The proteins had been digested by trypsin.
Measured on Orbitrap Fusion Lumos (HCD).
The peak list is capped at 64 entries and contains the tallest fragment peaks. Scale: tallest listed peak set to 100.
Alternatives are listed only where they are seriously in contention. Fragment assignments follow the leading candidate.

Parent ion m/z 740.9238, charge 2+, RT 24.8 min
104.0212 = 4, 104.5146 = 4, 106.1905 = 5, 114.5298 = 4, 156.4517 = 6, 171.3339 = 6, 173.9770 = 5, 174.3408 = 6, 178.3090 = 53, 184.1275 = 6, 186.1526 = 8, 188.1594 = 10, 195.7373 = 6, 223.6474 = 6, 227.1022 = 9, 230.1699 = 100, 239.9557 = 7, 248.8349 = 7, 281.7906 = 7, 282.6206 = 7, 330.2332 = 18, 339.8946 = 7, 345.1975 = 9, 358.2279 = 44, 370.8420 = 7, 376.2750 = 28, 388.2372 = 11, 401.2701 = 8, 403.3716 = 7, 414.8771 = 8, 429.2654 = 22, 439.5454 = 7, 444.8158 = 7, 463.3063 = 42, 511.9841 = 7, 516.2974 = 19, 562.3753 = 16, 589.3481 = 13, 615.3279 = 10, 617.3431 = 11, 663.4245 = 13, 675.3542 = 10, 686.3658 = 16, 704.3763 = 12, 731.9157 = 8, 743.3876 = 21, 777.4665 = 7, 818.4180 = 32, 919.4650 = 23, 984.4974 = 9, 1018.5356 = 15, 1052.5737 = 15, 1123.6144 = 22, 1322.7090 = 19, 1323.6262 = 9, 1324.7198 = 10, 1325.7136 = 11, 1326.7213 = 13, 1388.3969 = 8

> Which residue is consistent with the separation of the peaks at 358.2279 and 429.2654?
The gap amounts to 71.0375; the matching residue is alanine (A) at residue mass 71.0371.

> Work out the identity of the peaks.
  230.1699 intact tag
  358.2279 b1
  463.3063 y2
  818.4180 b6
  376.2750 y1
  919.4650 b7
  429.2654 b2
  1123.6144 y9
  516.2974 b3
  330.2332 a1
  562.3753 y3
  686.3658 b5-H2O
  1018.5356 b8
  1052.5737 y8
  589.3481 a4
  663.4245 y4
  704.3763 b5
  617.3431 b4
  401.2701 a2
  731.9157 parent-H2O^2
  777.4665 y5

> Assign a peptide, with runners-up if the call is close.
(+229.16)-QASTSNTVSK(+229.16)
Reliability: 99%
Not ruled out: n/a

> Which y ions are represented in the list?
y1, y2, y3, y4, y5, y8 and y9.

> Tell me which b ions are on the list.
b1, b2, b3, b4, b5, b6, b7 and b8.

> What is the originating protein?
Caveolae-associated protein 2 (Cavin2, Q63918), residues 104 to 113.

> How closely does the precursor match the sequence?
m/z (calc) = 740.9222; error = +2.1 ppm.